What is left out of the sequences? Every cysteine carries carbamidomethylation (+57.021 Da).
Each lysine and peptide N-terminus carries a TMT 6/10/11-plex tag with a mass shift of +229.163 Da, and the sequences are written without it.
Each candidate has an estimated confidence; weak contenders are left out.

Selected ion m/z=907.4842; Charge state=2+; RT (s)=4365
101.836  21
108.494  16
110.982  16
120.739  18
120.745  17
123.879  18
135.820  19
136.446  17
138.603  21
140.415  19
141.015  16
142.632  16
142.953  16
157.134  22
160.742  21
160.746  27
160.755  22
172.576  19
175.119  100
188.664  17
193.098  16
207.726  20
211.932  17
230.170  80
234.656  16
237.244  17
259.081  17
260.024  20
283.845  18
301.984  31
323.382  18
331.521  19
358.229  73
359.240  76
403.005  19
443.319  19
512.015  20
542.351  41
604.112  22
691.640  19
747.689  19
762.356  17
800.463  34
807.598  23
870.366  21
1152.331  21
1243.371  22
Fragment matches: 175.12 = y1; 359.24 = y3; 800.46 = y7; 358.23 = b1; 542.35 = b3; 443.32 = a2; 230.17 = cleaved tag
Potential peptides:
* QIAGNDADVNLDALR (prob. 90%)
PTMs: only the fixed ones
Mass error: +0.3 ppm
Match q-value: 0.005
Precursor neutral mass: 1812.954 Da
Residues the ladder does not order: I2-A3, G4-D8, V9-D12, A13-L14

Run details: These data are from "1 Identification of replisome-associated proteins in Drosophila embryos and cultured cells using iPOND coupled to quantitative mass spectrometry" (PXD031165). The sample was taken from Drosophila melanogaster. Recorded for this sample: material: whole embryos; time: 3-5 h after egg laying (post-MZT); extract: iPOND streptavidin pull-down of EdU-labelled nascent chromatin; multiplexed conditions: EdU pulse and thymidine chase replicates. Enzyme: trypsin. Precursor fragmentation: HCD.